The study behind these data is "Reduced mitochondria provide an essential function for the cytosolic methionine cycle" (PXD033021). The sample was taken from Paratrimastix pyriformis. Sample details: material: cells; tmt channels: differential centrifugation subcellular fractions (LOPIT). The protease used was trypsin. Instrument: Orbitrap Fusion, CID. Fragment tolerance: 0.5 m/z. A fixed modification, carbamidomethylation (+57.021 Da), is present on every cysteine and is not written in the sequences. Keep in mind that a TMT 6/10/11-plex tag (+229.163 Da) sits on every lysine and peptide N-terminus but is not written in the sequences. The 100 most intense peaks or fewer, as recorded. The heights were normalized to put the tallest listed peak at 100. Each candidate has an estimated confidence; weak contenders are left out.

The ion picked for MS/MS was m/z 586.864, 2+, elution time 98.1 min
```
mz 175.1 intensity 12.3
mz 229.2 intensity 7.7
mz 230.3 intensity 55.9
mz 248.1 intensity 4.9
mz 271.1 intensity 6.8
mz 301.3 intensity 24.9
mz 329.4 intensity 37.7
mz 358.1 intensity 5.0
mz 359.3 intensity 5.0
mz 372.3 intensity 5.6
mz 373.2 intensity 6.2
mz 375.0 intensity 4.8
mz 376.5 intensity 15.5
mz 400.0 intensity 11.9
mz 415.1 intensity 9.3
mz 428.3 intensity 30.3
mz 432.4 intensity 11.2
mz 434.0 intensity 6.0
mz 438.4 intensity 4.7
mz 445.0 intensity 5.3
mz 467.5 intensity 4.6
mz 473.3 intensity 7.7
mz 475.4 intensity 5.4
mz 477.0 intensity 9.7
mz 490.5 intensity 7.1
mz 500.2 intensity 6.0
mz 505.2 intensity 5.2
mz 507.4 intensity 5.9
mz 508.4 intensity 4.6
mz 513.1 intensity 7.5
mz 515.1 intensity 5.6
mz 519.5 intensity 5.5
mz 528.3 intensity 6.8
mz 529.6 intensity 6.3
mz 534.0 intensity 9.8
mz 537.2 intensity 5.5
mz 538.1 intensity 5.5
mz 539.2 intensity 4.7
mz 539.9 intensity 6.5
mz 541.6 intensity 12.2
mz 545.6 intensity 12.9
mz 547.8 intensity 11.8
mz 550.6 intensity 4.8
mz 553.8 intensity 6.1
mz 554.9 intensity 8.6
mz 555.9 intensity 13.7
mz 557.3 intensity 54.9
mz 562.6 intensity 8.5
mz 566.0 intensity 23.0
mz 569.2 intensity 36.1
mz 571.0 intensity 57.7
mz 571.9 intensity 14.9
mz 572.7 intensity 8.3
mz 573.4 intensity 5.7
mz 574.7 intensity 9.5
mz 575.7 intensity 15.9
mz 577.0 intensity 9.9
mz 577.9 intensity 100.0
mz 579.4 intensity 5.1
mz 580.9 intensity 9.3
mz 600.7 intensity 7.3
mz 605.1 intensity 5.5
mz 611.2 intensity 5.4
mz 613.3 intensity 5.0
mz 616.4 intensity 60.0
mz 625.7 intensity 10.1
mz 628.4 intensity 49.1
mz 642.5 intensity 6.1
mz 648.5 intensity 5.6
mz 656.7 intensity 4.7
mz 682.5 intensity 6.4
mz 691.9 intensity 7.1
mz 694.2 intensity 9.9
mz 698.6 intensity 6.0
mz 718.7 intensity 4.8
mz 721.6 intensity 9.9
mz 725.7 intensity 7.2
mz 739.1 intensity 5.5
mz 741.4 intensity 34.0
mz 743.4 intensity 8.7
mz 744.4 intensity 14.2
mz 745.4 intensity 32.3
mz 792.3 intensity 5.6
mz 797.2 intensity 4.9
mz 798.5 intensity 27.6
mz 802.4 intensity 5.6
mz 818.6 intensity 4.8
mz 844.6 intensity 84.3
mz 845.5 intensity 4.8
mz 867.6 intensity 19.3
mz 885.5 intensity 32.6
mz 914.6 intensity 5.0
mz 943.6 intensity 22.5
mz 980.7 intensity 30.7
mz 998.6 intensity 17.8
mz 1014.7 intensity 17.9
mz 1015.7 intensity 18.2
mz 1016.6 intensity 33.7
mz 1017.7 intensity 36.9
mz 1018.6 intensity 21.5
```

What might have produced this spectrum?
VVEALGSLR - 99%

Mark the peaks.
175.1 [y1], 271.1 [y2-NH3], 301.3 [a1], 373.2 [y7++], 428.3 [b2], 528.3 [y5-NH3], 557.3 [b3], 577.9 [precursor-H2O++], 616.4 [y6], 628.4 [b4], 741.4 [b5], 745.4 [y7], 798.5 [b6], 844.6 [y8], 845.5 [y8 isotope], 885.5 [b7], 998.6 [b8]

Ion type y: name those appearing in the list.
y1, y6, y7 and y8.

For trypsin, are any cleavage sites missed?
No, none.

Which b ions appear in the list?
b2, b3, b4, b5, b6, b7 and b8.